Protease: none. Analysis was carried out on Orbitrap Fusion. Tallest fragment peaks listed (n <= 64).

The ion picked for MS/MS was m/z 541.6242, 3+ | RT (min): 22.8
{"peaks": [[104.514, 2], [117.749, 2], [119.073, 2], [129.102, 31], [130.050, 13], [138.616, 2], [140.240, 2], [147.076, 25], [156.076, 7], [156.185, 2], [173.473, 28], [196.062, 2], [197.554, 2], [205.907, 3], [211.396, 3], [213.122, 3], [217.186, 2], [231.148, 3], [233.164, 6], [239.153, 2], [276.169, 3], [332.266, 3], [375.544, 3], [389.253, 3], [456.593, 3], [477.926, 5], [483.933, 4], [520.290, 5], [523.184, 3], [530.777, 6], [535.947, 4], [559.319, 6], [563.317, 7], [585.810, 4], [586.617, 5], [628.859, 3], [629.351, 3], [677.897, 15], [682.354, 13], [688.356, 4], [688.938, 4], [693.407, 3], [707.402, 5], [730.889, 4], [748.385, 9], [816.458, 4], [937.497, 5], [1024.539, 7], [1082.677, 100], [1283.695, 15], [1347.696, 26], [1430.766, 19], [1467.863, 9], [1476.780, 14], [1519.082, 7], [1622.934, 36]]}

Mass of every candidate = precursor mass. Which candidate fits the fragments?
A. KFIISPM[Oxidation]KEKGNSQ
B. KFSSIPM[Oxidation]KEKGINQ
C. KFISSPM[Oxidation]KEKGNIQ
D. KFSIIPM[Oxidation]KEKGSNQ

C, namely KFISSPM[Oxidation]KEKGNIQ. b and y ions matched in the spectrum: 5 for A, 9 for B, 11 for C and 4 for D.

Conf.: confident, 99%
Interpreted peaks:
- 147.076: y1
- 559.319: y5
- 688.356: y6
- 816.458: y7
- 530.777: y9 2+
- 1347.696: y12
- 276.169: b2
- 389.253: b3
- 563.317: b5
- 682.354: b12 2+
- 1476.780: b13
- 130.050: y1-NH3
- 1283.695: y12-CH4SO
- 1430.766: y13-CH4SO
- 520.290: precursor-CH4SO 3+
- 535.947: precursor-NH3 3+